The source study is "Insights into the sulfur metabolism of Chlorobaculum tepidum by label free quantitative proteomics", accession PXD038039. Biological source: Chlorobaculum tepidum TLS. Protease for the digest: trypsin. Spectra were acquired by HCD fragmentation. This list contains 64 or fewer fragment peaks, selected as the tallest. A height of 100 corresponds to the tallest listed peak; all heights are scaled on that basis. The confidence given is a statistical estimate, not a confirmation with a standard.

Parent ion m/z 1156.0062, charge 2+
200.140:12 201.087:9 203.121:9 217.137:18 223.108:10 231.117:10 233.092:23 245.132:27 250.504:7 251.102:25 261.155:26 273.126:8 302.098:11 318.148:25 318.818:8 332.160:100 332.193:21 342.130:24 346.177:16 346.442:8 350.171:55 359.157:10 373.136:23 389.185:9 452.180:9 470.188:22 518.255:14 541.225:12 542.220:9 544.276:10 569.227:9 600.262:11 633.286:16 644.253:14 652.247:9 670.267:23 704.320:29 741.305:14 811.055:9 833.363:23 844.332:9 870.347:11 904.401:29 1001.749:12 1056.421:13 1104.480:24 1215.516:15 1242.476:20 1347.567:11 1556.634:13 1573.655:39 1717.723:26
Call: YSVMLGSPEDQAEAEADADAKN (very high, 99%)
Mods: none; Chemical formula: C95H147N25O40S; Calculated mass: 2309.9958 Da; Explained intensity: 77%; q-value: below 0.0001; From protein: Small ribosomal subunit protein bS6 (rpsF, Q8KAM1); Location: 110-131; Order taken from the database: Y1-S2, M4-L5, G6-S7, P8-E9, D10-Q11, A12-E13, A18-D19, K21-N22
Peaks accounted for: int(AK) 200.140; int(AE) 201.087; int(VM-CO) 203.121; int(ML-CO) 217.137; a2+ 223.108; int(VM) 231.117; b2-H2O+ 233.092; int(ML) 245.132; b2+ 251.102; y2+ 261.155; int(DAD) 302.098; int(SVM) 318.148; b3-H2O+ 332.160; y3+ 332.193; int(PED) 342.130; b3+ 350.171; int(EDQ) 373.136; int(MLGS) 389.185; int(PEDQ) 470.188; y5+ 518.255; int(PEDQA) 541.225; y6+ 633.286; int(PEDQAE) 670.267; y7+ 704.320; y8+ 833.363; y9+ 904.401; y11+ 1104.480; y12-NH3+ 1215.516; y13+ 1347.567; y15-NH3+ 1556.634; y15+ 1573.655; y17+ 1717.723